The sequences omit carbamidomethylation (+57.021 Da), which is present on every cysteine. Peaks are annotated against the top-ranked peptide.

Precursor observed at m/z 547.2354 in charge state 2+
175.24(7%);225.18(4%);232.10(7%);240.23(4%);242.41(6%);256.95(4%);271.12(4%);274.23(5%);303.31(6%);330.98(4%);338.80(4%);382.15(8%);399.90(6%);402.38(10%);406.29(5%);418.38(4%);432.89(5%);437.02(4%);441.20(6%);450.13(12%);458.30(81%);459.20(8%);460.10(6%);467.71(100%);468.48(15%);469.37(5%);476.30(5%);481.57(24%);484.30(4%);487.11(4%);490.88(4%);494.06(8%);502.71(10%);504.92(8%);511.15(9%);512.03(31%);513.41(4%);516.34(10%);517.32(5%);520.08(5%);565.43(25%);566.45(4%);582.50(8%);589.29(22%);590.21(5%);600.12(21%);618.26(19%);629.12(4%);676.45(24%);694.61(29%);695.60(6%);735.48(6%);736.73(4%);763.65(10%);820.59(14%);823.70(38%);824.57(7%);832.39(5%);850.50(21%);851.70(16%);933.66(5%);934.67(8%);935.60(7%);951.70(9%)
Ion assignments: [(175.24, "y1"), (232.10, "y2"), (458.30, "y4"), (589.29, "y5"), (676.45, "y6"), (763.65, "y7"), (820.59, "y8"), (274.23, "b3"), (418.38, "b5"), (441.20, "y4-NH3"), (618.26, "b7-H2O"), (303.31, "a4"), (459.20, "y4 iso1"), (590.21, "y5 iso1")]
Best hit: TGN(+0.98)GSSMPEGR
Chance of being right: 0.90
PTMs: deamidation on N3
Chemical formula: C41H68N14O19S
Calculated monoisotopic mass: 1092.4506 Da
Bond coverage: 7 of 10
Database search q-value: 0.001
From protein: calcium/calmodulin-dependent protein kinase (CAMK2G, A0A3Q1NKC2)
Residues: 422-432
Precursor neutral mass: 1092.456 Da

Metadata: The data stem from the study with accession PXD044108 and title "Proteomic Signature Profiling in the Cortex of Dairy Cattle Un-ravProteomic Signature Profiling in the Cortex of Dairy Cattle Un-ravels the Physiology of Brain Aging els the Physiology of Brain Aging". Sampled organism(s): Bos taurus. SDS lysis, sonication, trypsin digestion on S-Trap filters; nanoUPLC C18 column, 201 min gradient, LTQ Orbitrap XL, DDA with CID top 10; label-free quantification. Experimental condition: material: brain cortex; health: healthy; treatment: aged (16-24 years). Protease: trypsin. Fragmentation used: CID. The fragment scans are low resolution (about ±0.5 m/z).